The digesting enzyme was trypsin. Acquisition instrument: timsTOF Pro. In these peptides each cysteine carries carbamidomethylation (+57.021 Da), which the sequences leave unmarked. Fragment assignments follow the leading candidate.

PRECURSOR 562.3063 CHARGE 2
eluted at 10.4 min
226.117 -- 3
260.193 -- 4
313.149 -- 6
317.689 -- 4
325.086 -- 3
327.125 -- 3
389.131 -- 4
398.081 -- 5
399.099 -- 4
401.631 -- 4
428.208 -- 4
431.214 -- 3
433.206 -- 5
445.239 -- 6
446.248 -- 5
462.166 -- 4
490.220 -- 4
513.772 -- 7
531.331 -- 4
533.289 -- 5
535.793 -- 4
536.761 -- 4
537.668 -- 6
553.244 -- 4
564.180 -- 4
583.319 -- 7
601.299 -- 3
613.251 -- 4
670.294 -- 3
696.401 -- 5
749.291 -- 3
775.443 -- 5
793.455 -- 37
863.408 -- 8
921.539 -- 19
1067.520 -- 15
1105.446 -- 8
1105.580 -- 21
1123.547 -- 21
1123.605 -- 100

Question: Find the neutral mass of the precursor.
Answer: 1122.598 Da, i.e. (m/z − 1.00728) × 2.

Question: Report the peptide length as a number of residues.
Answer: Peptide length = 10 residues.

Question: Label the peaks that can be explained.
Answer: y2 at 260.193; y4 at 446.248; y5 at 583.319; y6 at 696.401; y7 at 793.455; y8 at 921.539; b4 at 428.208; y7-H2O at 775.443; b3-H2O at 313.149; p at 1123.605

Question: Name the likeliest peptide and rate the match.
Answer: {"SDKPLHGEIK": 0.99}

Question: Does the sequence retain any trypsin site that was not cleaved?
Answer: Zero missed sites.

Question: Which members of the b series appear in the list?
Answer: b4.

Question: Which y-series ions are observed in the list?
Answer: y2, y4, y5, y6, y7 and y8.

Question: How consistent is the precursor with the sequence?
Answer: Referenced to the computed m/z of 562.3089, the error is -4.7 ppm.